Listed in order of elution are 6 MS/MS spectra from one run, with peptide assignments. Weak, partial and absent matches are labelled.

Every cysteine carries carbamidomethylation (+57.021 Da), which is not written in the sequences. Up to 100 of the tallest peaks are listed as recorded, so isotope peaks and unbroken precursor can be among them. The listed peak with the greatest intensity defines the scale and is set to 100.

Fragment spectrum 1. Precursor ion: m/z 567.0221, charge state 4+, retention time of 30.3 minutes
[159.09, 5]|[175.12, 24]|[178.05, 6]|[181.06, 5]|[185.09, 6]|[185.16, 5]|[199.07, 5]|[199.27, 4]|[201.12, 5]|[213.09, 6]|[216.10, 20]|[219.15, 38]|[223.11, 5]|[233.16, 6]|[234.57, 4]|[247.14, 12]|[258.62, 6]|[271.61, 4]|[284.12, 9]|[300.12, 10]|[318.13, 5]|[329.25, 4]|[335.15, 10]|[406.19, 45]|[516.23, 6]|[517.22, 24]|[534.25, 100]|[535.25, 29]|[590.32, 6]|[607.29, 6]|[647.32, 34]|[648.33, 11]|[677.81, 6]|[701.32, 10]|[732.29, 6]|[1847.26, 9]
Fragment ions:
y4	534.25
y3	406.19
a2	219.15
y5	647.32
y4 isotope	535.25
y1	175.12
y4-NH3	517.22
b2	247.14
y5 isotope	648.33
y2	335.15
int(SPD)	300.12
int(PDA)	284.12
int(PD)	213.09
int(SP)	185.09
y4-H2O	516.23
y2-NH3	318.13
Peptide: VFEECHKAVSPDAFIQACR via the M+1 peak (prob. 0.90)
Cleavages seen: 6 of 18

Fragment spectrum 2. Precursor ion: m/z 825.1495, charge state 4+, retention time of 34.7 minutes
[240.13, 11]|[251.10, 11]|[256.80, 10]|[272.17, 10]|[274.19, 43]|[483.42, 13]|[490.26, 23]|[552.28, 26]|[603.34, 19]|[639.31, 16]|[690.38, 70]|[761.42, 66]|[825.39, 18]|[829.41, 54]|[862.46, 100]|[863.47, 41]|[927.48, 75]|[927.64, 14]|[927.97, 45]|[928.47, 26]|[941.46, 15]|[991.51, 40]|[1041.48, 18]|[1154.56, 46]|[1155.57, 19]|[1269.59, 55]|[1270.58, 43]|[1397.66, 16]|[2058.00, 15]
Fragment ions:
y8	862.46
y6	690.38
y7	761.42
y11	1269.59
y10	1154.56
y2	274.19
y8 isotope	863.47
y9	991.51
b5	552.28
y4	490.26
y10 isotope	1155.57
y5	603.34
b9	1041.48
b6	639.31
y12	1397.66
Peptide: ATIHESWTDGKEAMLTQKDYETASLSEVR via the M+1 peak (prob. 0.90)
Cleavages seen: 13 of 28

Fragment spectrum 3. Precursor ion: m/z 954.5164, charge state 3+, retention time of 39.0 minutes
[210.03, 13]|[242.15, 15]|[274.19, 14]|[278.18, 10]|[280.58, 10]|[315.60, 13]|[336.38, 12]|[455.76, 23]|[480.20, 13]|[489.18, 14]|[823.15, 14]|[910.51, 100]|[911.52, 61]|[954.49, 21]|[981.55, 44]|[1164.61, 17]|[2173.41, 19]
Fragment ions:
y8	910.51
y8 isotope	911.52
y9	981.55
y8++	455.76
b12-NH3	1164.61
b3	242.15
y2	274.19
Peptide: AAVAWEAGKPLSIEEVEVAPPKANEVR via the M+1 peak (prob. 0.60); or anything else (prob. 0.40)

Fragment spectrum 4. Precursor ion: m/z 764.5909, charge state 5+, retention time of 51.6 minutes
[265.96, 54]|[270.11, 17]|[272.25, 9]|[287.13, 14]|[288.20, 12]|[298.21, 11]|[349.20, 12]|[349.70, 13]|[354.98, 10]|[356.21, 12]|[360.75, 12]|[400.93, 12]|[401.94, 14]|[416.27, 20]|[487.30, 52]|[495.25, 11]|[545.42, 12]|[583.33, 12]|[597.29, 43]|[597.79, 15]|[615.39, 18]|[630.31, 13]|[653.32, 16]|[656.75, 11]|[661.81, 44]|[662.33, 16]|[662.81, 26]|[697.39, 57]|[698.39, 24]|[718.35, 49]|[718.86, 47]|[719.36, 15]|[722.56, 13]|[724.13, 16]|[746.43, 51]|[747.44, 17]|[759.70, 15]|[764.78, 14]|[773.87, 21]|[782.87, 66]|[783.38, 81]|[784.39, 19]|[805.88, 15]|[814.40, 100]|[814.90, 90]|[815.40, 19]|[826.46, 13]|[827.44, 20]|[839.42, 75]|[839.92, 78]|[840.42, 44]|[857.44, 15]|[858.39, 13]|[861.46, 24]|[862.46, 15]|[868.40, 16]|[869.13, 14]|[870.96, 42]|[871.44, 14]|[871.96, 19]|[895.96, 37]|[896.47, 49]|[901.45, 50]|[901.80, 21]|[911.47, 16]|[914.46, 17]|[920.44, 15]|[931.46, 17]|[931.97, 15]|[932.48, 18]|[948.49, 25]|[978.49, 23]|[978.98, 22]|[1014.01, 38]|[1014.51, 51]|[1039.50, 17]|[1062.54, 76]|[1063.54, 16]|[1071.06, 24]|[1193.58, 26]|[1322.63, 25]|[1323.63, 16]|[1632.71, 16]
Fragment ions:
b15++	814.40
b15++ isotope	814.90
y14++ isotope	839.92
y9	1062.54
y14++	839.42
y13++	782.87
y4	487.30
y6	746.43
b19++ isotope	1014.51
y12++	718.35
y15++ isotope	896.47
y12++ isotope	718.86
y11++	661.81
y14++ 2nd isotope	840.42
y10++	597.29
b16++	870.96
b19++	1014.01
y15++	895.96
y10	1193.58
y8	948.49
y11	1322.63
y7	861.46
b18++	978.49
y13-H2O++	773.87
y3	416.27
b15++ 2nd isotope	815.40
y5	615.39
y16++	931.46
y6 isotope	747.44
b17++	914.46
y9 isotope	1063.54
y11 isotope	1323.63
y16++ isotope	931.97
y12++ 2nd isotope	719.36
b15-NH3++	805.88
y10++ isotope	597.79
y7 isotope	862.46
int(SQA)	287.13
y2	288.20
b13+++	495.25
int(ALL)	298.21
Peptide: IVKPNGEKPDEFESGISQALLELEMNSDMKAQLR via the M+2 peak (prob. 0.99)
Cleavages seen: 19 of 33

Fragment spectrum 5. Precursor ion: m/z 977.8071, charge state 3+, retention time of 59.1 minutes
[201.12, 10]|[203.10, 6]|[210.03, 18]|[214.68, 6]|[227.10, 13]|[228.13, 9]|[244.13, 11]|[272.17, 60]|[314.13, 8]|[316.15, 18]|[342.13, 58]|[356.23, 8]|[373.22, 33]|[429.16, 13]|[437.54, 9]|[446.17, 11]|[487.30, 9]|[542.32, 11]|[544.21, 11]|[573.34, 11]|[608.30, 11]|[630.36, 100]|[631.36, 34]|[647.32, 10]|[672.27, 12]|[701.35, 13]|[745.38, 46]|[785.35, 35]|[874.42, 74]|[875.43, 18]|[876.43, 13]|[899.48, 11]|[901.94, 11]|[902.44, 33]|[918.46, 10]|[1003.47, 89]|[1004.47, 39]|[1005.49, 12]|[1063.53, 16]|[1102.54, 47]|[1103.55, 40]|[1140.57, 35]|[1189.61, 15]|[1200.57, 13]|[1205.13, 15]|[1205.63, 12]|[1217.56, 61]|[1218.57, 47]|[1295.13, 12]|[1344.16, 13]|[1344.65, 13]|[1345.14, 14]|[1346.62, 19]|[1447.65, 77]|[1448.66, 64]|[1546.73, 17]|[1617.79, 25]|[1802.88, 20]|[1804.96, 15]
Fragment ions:
y6	630.36
y9	1003.47
y13	1447.65
y8	874.42
y13 isotope	1448.66
y11	1217.56
y2	272.17
int(PED)	342.13
y10	1102.54
y11 isotope	1218.57
y7	745.38
y10 isotope	1103.55
y9 isotope	1004.47
y6 isotope	631.36
y3	373.22
y17++ isotope	902.44
y17	1802.88
y12	1346.62
y8 isotope	875.43
y14	1546.73
y20-NH3++	1063.53
int(PE)	227.10
int(SPED)	429.16
y8 2nd isotope	876.43
y24++	1295.13
int(PEDMAQ)	672.27
b3	244.13
int(PEDMA)	544.21
y5	573.34
y17++	901.94
int(DMAQ)	446.17
int(VT)	201.12
int(SPE)	314.13
int(VGKA)	356.23
Peptide: GVSPEDMAQLVGKAVTEDVEEDGSITPR via the M+2 peak (prob. 0.95)
Cleavages seen: 15 of 27

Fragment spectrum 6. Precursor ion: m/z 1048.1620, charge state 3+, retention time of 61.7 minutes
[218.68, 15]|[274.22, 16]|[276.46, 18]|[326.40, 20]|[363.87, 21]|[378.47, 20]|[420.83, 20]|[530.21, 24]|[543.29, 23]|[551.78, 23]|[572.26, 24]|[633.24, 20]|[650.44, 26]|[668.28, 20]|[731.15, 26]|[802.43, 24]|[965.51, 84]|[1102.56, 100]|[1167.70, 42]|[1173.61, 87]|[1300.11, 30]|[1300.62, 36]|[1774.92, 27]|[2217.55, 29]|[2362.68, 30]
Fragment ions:
y9	1102.56
y10	1173.61
y8	965.51
y23++ isotope	1300.62
y23++	1300.11
y7	802.43
y9++	551.78
b5	543.29
Peptide: VPAFQGDDGFCLFESNAIAHYLSNEALR via the M+1 peak (prob. 0.60); or anything else (prob. 0.40)

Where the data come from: This sample is of Salmo salar origin. The study tested how diets with graded levels of black soldier fly larvae meal or paste, replacing part of the protein of a fishmeal and plant protein control diet, affect gut health, immune response and the skin mucus proteome of pre-smolt Atlantic salmon. Seven diets (two controls, three larvae meal levels, two larvae paste levels) were fed to triplicate tanks for seven weeks, and skin mucus from three fish per diet was analysed by label-free proteomics. Recorded for this sample: material: skin mucus; time: 7 weeks of feeding. The proteins underwent trypsin digestion. How were the spectra acquired? On Q Exactive, using HCD.